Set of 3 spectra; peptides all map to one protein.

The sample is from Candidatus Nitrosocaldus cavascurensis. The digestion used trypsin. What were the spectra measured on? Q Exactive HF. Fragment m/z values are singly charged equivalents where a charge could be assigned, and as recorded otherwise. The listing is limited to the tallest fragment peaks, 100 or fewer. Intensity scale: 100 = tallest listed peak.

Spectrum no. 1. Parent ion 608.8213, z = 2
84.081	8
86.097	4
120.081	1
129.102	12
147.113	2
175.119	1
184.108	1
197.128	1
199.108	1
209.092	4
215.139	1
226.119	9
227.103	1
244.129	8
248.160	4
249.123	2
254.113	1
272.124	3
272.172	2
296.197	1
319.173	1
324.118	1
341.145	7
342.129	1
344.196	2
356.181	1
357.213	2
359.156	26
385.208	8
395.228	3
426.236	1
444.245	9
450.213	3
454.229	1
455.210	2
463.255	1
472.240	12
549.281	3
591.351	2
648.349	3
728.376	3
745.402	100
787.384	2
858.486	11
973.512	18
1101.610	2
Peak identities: 175.12 y1 +R, 319.17 y3 +GS, 450.21 y4 +M, 549.28 y5 +V, 648.35 y6 +V, 745.40 y7 +P, 858.49 y8 +I, 973.51 y9 +D, 1101.61 y10 +K, 244.13 b2 +DK, 359.16 b3 +D, 472.24 b4 +I, 728.38 y7-NH3, 226.12 b2-H2O, 227.10 b2-NH3, 341.15 b3-H2O, 342.13 b3-NH3, 454.23 b4-H2O, 455.21 b4-NH3, 444.25 a4, 197.13 internal PV, 296.20 internal PVV, 357.21 internal KDI, 84.08 immonium K-NH3, 86.10 immonium L/I
Peptide call: DKDIPVVMGSR (firm, 99%)

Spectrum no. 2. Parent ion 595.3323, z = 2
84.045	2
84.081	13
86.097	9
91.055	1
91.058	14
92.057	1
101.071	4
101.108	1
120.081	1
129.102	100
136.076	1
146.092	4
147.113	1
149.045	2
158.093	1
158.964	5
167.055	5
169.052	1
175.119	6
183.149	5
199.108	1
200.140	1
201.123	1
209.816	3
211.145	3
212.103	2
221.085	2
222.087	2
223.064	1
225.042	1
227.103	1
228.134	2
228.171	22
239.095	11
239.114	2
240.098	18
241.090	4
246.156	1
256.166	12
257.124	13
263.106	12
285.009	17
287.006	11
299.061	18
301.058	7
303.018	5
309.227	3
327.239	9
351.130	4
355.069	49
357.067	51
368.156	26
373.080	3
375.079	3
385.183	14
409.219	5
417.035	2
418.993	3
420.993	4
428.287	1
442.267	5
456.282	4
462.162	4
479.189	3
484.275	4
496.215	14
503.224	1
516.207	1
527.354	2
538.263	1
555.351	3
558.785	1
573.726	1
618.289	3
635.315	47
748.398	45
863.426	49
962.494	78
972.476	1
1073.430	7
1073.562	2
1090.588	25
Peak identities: 175.12 y1 +R, 246.16 y2 +A, 409.22 y3 +Y, 538.26 y4 +E, 635.32 y5 +P, 748.40 y6 +L, 863.43 y7 +D, 962.49 y8 +V, 1090.59 y9 +K, 228.17 b2 +VK, 327.24 b3 +V, 442.27 b4 +D, 555.35 b5 +L, 158.09 y1-NH3, 618.29 y5-NH3, 1073.56 y9-NH3, 211.15 b2-NH3, 309.23 b3-H2O, 527.35 a5, 456.28 internal KVDL, 84.05 immonium E-H2O, 84.08 immonium K-NH3, 86.10 immonium L/I, 101.11 immonium K, 136.08 immonium Y
Peptide call: VKVDLPEYAR (firm, 99%)

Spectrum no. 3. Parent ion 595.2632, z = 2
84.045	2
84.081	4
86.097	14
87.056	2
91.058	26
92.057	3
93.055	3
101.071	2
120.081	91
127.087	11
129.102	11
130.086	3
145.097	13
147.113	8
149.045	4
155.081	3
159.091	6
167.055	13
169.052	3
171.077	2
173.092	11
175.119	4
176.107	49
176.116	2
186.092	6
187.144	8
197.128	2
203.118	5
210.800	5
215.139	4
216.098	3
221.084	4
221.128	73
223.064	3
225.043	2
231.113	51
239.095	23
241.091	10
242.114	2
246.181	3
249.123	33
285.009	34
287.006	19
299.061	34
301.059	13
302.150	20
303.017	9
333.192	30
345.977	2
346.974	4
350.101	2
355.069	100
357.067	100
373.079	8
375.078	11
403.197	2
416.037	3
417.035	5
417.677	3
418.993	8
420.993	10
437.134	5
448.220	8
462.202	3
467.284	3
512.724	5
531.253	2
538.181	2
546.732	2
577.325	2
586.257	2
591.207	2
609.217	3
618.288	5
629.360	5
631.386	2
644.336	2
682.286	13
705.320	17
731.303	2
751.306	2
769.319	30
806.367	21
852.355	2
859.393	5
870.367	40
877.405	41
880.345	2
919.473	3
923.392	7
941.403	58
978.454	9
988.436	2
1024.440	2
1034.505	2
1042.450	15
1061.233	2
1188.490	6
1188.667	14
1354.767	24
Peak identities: 147.11 y1 +K, 333.19 y2 +W, 448.22 y3 +D, 682.29 y5 +SM[Oxidation], 769.32 y6 +S, 870.37 y7 +T, 941.40 y8 +A, 1042.45 y9 +T, 249.12 b2 +FT, 129.10 y1-H2O, 130.09 y1-NH3, 531.25 y4-CH4SO, 618.29 y5-CH4SO, 705.32 y6-CH4SO, 751.31 y6-H2O, 806.37 y7-CH4SO, 852.36 y7-H2O, 877.41 y8-CH4SO, 923.39 y8-H2O, 462.20 y8-H2O(2+), 978.45 y9-CH4SO, 1024.44 y9-H2O, 512.72 y9-H2O(2+), 231.11 b2-H2O, 302.15 b3-H2O, 403.20 b4-H2O, 221.13 a2, 586.26 parent-H2O(2+), 350.10 internal SM[Oxidation]D, 437.13 internal SSM[Oxidation]D, 84.08 immonium K-NH3, 120.08 immonium F, 159.09 immonium W
Peptide call: FTATSSM[Oxidation]DWK (firm, 99%)

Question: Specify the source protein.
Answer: Putative subtilase family protein (NCAV_0189, A0A2K5AP55).